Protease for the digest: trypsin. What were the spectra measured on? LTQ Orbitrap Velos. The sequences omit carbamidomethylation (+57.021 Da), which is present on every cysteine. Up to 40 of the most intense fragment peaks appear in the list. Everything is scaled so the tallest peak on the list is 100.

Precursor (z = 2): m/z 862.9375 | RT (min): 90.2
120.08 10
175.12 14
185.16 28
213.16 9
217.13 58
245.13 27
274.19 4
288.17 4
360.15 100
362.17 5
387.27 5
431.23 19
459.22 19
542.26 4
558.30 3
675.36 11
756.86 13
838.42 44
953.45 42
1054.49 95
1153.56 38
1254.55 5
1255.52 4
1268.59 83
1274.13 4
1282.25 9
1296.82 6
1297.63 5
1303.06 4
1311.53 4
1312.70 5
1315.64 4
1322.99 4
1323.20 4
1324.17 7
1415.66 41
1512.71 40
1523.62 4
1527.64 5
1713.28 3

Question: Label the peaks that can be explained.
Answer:
m/z 360.15: int. PFN[Deamidated]
m/z 1054.49: y8
m/z 1268.59: y10
m/z 217.13: int. PF-CO
m/z 838.42: y6
m/z 953.45: y7
m/z 1415.66: y11
m/z 1512.71: y12
m/z 1153.56: y9
m/z 185.16: a2
m/z 245.13: int. PF
m/z 459.22: int. PFN[Deamidated]V
m/z 175.12: y1
m/z 756.86: y12++
m/z 675.36: y5
m/z 120.08: immonium F
m/z 213.16: b2
m/z 387.27: y3
m/z 362.17: int. FN[Deamidated]V
m/z 274.19: y2

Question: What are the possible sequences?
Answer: VLPFN[Deamidated]VTDYCQLVR
Confidence: 99%

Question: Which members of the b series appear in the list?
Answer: b2.

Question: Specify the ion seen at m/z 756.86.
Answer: The ion y12++ accounts for m/z 756.86: the last 12 residues (PFNVTDYCQLVR), charge 2+.

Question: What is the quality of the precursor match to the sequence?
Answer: The m/z should be 862.9374 in theory, so the error is +0.1 ppm.

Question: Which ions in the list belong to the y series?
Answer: y1, y2, y3, y5, y6, y7, y8, y9, y10, y11 and y12.